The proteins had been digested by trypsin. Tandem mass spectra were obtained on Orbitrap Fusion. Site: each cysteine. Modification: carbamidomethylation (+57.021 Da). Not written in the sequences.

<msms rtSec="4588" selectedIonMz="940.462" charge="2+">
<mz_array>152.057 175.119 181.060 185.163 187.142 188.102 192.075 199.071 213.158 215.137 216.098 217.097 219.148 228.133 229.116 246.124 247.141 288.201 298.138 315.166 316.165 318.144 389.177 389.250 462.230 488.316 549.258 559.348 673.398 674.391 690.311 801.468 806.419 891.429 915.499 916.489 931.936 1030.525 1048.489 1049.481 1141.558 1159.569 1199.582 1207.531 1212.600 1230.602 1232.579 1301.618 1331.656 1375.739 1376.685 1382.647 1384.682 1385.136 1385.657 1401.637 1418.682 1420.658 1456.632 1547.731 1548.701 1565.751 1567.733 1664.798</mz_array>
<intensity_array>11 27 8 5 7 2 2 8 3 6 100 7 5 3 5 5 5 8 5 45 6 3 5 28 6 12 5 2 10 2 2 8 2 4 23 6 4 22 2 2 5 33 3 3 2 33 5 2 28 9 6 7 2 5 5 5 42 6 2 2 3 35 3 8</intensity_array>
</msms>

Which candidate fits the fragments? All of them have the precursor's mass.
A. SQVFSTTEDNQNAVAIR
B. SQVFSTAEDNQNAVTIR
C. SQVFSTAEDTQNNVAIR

Best fit: B
Totals of matched b and y ions: 11 for A, 19 for B and 14 for C.

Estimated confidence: high, 99%
What each peak is:
175.119  y1
187.142  int. TI-CO
188.102  a2
199.071  b2-NH3
215.137  int. TI
216.098  b2
219.148  int. VF-CO
228.133  int. QV
247.141  int. VF
288.201  y2
298.138  b3-NH3
315.166  b3
389.250  y3
462.230  b4
488.316  y4
549.258  b5
559.348  y5
673.398  y6
915.499  y8
931.936  prec-NH3²⁺
1030.525  y9
1141.558  y10-H2O
1159.569  y10
1207.531  b11
1212.600  y11-H2O
1230.602  y11
1331.656  y12
1418.682  y13
1547.731  y14-H2O
1565.751  y14
1664.798  y15